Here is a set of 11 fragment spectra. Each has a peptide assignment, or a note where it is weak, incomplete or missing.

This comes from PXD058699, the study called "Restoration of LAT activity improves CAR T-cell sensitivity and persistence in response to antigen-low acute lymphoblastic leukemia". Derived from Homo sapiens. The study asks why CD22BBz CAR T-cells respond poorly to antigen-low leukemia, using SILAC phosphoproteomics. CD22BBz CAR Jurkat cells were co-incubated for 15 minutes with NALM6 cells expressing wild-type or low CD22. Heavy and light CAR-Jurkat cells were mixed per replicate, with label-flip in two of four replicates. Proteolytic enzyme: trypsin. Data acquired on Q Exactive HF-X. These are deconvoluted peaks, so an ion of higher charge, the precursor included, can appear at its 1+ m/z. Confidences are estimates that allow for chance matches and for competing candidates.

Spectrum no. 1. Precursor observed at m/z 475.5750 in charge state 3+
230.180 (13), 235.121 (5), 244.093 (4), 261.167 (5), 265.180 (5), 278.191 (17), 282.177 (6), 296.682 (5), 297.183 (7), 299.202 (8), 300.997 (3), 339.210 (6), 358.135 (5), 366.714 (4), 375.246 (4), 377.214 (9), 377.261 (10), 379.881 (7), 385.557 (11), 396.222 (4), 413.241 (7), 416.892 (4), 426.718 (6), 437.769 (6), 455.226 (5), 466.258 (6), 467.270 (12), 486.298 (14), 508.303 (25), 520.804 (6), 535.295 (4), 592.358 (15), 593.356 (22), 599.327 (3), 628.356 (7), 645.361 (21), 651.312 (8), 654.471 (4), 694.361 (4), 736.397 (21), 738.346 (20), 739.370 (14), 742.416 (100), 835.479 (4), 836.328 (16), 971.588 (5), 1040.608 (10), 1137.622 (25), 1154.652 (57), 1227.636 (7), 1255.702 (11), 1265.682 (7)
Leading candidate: ATNS(ph)PK(+4)PHMVPR(+6) - almost certain
What each peak is:
y2: 278.191
y3: 377.261
y4: 508.303
y5: 645.361
y6: 742.416
y7^2+: 437.769
y8: 971.588
y8^2+: 486.298
y2-NH3: 261.167
y9-H3PO4: 1040.608
y9-H3PO4^2+: 520.804
y10-H3PO4: 1154.652
y11-H3PO4: 1255.702
PK(+4) internal: 230.180
PH internal: 235.121

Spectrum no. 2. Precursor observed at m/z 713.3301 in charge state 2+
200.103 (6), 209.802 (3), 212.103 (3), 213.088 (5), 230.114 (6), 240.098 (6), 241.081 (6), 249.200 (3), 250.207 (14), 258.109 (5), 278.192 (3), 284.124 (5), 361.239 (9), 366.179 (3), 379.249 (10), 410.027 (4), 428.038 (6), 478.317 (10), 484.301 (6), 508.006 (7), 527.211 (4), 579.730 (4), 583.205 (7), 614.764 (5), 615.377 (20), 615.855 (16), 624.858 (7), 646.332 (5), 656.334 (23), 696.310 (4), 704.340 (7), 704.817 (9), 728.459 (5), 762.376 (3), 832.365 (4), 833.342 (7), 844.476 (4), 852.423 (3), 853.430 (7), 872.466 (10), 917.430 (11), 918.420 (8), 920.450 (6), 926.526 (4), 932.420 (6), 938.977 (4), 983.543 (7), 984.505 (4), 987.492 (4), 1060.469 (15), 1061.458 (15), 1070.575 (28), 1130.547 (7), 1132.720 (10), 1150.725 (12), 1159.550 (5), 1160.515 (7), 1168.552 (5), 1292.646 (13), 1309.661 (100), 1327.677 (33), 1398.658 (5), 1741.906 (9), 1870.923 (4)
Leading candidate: QESGS(ph)EIHVEVK(+4) - highly likely or QES(ph)GSEIHVEVK(+4) - less likely
What each peak is (top candidate):
y2: 250.207
y3: 379.249
y4: 478.317
y5: 615.377
y6: 728.459
y10: 1168.552
b2: 258.109
y3-H2O: 361.239
y8-H3PO4: 926.526
y9-H3PO4: 983.543
y10-H3PO4: 1070.575
b2-H2O: 240.098
b2-NH3: 241.081
b10-H2O^2+: 579.730
a2: 230.114
precursor-NH3^2+: 704.817
HVE internal: 366.179

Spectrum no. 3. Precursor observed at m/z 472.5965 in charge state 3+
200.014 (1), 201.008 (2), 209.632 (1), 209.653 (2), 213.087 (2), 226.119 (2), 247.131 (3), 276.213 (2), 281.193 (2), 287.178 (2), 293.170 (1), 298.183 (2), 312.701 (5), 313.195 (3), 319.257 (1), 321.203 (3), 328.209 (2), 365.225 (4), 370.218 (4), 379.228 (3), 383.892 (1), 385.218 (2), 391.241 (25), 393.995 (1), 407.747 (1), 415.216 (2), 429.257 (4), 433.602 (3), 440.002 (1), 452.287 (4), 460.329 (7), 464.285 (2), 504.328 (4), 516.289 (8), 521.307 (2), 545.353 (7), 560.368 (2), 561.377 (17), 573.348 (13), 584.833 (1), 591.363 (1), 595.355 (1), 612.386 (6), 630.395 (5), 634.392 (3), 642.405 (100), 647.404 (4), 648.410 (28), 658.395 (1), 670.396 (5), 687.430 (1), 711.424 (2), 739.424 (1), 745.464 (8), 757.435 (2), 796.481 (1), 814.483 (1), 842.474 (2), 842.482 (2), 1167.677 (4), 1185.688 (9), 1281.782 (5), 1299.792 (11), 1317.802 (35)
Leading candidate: R(+6)IDIS(ph)PSTFR(+6)K(+4) - almost certain
What each peak is:
y3: 460.329
y4: 561.377
y4^2+: 281.193
y5: 648.410
y6: 745.464
b2: 276.213
b3: 391.241
b4: 504.328
y5-H2O: 630.395
y7-H3PO4: 814.483
y7-H3PO4^2+: 407.747
y8-H3PO4^2+: 464.285
b5-H3PO4: 573.348
b5-H3PO4^2+: 287.178
b6-H3PO4: 670.396
b7-H3PO4: 757.435
b10-H3PO4: 1167.677

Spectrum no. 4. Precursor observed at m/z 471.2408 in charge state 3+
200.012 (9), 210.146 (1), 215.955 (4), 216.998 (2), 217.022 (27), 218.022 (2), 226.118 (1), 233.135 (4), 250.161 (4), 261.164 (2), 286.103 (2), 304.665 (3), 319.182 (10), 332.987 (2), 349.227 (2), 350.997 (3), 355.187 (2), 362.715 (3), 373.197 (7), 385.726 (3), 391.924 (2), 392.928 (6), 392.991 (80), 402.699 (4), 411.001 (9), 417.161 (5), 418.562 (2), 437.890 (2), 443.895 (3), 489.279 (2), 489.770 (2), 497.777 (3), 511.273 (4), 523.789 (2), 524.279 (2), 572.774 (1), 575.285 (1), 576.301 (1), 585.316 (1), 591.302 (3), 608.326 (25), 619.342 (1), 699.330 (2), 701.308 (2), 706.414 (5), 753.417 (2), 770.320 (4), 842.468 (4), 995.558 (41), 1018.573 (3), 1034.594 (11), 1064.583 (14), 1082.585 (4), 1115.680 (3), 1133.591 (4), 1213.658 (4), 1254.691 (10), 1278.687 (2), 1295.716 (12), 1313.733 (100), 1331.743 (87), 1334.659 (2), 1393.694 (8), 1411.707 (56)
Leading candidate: SR(+6)S(ph)PQR(+6)PGWSR(+6) - almost certain
What each peak is:
y4: 511.273
y5: 608.326
y5^2+: 304.665
y6^2+: 385.726
y8: 995.558
b2: 250.161
b3: 417.161
b6^2+: 402.699
b9^2+: 572.774
y5-NH3: 591.302
y6-NH3: 753.417
y8-H2O^2+: 489.279
y8-NH3^2+: 489.770
y9-H3PO4: 1064.583
b2-NH3: 233.135
b3-H3PO4: 319.182
b6-H3PO4: 706.414
b9-H3PO4^2+: 523.789
b10-H3PO4: 1133.591
precursor: 1411.707

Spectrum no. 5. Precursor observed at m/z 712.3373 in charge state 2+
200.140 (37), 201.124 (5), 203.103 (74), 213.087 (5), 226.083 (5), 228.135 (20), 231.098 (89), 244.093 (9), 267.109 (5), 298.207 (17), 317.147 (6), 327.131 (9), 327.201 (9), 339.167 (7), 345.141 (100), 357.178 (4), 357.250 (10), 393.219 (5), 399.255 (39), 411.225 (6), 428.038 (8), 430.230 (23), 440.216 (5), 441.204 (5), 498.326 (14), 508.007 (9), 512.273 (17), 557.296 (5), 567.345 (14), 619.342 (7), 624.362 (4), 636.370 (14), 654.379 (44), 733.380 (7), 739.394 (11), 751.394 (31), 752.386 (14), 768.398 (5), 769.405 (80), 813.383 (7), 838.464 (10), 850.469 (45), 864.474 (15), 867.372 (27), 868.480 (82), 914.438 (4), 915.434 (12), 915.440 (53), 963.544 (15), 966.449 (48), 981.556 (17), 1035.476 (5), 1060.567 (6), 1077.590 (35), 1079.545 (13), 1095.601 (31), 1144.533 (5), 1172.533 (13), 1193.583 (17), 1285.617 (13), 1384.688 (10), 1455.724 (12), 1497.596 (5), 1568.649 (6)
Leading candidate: TENLVDSS(ph)VTFK(+4) - about even or TENLVDS(ph)SVTFK(+4) - less likely
What each peak is (top candidate):
y2: 298.207
y3: 399.255
y4: 498.326
y7: 867.372
y8: 966.449
y9: 1079.545
y10: 1193.583
b2: 231.098
b3: 345.141
b5: 557.296
y5-H3PO4: 567.345
y6-H3PO4: 654.379
y7-H3PO4: 769.405
y8-H3PO4: 868.480
y9-H3PO4: 981.556
y10-H3PO4: 1095.601
b2-H2O: 213.087
b3-H2O: 327.131
b4-H2O: 440.216
b4-NH3: 441.204
a2: 203.103
a3: 317.147
NL-CO internal: 200.140
VT internal: 201.124
EN-H2O internal: 226.083
NL internal: 228.135
EN internal: 244.093
NLV internal: 327.201
ENL-H2O internal: 339.167
ENL internal: 357.178

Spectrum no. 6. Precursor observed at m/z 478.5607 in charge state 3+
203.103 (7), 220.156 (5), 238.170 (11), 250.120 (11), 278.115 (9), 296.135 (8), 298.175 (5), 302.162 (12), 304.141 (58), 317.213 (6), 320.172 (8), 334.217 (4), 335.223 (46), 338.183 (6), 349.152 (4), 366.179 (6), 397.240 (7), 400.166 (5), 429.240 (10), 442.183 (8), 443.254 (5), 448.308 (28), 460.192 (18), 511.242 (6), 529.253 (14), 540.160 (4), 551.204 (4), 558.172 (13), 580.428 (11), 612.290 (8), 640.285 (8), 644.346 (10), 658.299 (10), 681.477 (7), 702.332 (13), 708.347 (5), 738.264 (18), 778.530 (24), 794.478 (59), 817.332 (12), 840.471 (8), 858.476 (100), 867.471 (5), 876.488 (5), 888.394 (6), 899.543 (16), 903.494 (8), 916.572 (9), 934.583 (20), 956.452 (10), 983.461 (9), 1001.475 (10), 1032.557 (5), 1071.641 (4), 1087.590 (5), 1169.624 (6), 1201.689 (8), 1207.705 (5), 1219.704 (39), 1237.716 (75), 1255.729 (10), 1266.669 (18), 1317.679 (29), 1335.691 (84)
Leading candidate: S(ph)PHSS(ph)PTK(+4)LPSK(+4) - highly likely or S(ph)PHS(ph)SPTK(+4)LPSK(+4) - less likely
What each peak is (top candidate):
y2: 238.170
y3: 335.223
y4: 448.308
y5: 580.428
y6: 681.477
y7: 778.530
y9: 1032.557
y10: 1169.624
y11: 1266.669
y2-H2O: 220.156
y3-H2O: 317.213
y9-H3PO4: 934.583
y10-H3PO4: 1071.641
b3-H3PO4: 304.141
b5-H3PO4: 558.172
b8-H3PO4: 888.394
b9-H3PO4: 1001.475
LPS internal: 298.175

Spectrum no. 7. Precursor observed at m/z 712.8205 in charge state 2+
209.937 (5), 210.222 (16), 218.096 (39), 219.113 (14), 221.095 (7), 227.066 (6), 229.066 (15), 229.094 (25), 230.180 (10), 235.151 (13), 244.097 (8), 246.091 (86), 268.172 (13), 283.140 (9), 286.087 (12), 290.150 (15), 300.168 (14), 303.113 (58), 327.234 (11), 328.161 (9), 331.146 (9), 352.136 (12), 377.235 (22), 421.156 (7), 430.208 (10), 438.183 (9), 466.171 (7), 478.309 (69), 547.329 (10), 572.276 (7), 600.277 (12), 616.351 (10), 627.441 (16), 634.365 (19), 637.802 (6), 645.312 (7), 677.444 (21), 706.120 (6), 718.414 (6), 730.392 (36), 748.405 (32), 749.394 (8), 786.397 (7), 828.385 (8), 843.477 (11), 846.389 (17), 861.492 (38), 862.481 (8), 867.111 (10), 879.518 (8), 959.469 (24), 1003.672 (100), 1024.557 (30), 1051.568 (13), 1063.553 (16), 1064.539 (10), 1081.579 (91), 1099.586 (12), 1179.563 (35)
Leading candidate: NMGYLNSS(ph)PLSR(+6) - almost certain
What each peak is:
y2: 268.172
y4: 478.309
y5: 645.312
y7: 846.389
y8: 959.469
y10: 1179.563
b2: 246.091
b3: 303.113
b4: 466.171
y5-H3PO4: 547.329
y6-H3PO4: 634.365
y7-H3PO4: 748.405
y7-H2O: 828.385
y8-H3PO4: 861.492
y9-H3PO4: 1024.557
y10-H3PO4: 1081.579
b2-NH3: 229.066
b3-NH3: 286.087
a2: 218.096
a4: 438.183
GY internal: 221.095
MGY internal: 352.136
y8-H3PO4 iso1: 862.481

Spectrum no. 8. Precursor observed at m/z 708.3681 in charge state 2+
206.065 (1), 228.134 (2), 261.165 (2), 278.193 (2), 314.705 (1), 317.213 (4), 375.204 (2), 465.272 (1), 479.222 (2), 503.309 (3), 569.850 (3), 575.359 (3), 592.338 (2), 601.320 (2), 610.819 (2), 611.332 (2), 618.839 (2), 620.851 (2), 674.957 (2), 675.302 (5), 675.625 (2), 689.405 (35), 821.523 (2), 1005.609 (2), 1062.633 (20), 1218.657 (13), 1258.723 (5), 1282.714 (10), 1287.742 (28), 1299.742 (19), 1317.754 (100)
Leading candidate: S(ph)SVGPSK(+4)PVSQPR(+6) - more likely than not or SS(ph)VGPSK(+4)PVSQPR(+6) - less likely
What each peak is (top candidate):
y2: 278.193
y6: 689.405
y7: 821.523
y9: 1005.609
y9^2+: 503.309
y10: 1062.633
y2-NH3: 261.165
PSK(+4) internal: 317.213

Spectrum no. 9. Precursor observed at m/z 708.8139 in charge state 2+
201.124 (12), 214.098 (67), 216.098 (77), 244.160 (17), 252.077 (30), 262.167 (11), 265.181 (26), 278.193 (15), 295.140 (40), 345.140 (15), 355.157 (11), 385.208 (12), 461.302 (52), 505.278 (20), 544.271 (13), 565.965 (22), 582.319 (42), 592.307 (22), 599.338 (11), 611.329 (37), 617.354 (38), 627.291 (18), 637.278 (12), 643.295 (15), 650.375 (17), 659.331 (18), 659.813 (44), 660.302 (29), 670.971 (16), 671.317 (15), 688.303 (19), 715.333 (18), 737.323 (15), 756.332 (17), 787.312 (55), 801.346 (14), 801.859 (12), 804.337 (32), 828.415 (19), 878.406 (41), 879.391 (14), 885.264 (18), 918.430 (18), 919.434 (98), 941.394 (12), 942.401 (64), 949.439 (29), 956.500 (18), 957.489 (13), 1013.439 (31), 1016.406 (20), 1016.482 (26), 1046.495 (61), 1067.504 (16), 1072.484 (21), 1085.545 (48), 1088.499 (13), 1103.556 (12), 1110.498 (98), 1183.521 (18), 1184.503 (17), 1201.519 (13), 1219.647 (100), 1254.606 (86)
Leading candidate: SQEDEISS(ph)PVNK(+4) - about even or SQEDEIS(ph)SPVNK(+4) - about even
What each peak is (top candidate):
y2: 265.181
y4: 461.302
y6: 715.333
y7: 828.415
y9: 1072.484
y10: 1201.519
b2: 216.098
b3: 345.140
y6-H3PO4: 617.354
y10-H3PO4: 1103.556
y10-H2O: 1183.521
y10-NH3: 1184.503

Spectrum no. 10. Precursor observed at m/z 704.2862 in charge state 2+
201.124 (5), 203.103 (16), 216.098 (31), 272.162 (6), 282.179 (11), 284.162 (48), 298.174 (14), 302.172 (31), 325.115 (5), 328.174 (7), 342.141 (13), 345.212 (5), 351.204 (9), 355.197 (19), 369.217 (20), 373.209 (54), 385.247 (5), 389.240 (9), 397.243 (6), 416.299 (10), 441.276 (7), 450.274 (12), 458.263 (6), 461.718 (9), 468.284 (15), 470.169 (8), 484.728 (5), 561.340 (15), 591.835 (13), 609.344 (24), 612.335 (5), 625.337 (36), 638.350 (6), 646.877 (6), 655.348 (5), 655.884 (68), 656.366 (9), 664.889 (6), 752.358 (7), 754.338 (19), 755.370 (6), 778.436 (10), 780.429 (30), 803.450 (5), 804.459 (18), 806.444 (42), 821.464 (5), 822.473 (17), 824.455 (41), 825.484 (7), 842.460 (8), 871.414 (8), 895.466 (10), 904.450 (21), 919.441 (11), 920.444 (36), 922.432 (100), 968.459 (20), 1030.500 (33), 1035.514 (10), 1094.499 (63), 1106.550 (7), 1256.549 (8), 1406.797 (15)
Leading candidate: SQGS(ph)PMDPMVM(ox)K(+4) - highly likely or SQGS(ph)PMDPM(ox)VMK(+4) - less likely
What each peak is (top candidate):
y2: 298.174
y3: 397.243
y5: 625.337
y8: 968.459
y8^2+: 484.728
b2: 216.098
y5-CH4SO: 561.340
y8-CH4SO: 904.450
y10-H3PO4: 1094.499
y11-CH4SO: 1256.549
b4-H3PO4: 342.141

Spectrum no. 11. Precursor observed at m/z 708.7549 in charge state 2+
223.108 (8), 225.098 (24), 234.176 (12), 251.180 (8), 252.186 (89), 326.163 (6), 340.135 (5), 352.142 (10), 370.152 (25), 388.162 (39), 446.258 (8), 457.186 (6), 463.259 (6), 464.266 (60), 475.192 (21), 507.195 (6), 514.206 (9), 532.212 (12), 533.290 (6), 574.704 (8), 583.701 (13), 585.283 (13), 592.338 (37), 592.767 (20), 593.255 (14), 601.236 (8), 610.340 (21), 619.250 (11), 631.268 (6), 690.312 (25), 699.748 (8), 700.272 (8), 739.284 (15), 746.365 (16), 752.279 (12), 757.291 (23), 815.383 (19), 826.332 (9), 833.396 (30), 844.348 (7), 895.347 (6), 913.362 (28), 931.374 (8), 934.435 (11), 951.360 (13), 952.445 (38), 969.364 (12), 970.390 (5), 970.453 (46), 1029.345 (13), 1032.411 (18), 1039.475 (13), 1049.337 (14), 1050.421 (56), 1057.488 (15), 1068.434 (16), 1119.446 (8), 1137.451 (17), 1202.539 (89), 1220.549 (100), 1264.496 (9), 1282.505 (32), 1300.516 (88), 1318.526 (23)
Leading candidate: YSHSGSS(ph)S(ph)PDTK(+4) - highly likely or YSHSGS(ph)SS(ph)PDTK(+4) - less likely
What each peak is (top candidate):
y2: 252.186
y4: 464.266
y5: 631.268
y9: 1029.345
y10^2+: 583.701
b3: 388.162
b4: 475.192
b5: 532.212
b6: 619.250
y2-H2O: 234.176
y4-H2O: 446.258
y5-H3PO4: 533.290
y6-H3PO4: 700.272
y8-H3PO4: 844.348
y9-H3PO4: 931.374
y10-H3PO4: 1068.434
y10-H2O^2+: 574.704
b3-H2O: 370.152
b4-H2O: 457.186
b5-H2O: 514.206
b6-H2O: 601.236
a2: 223.108
precursor-H2O^2+: 699.748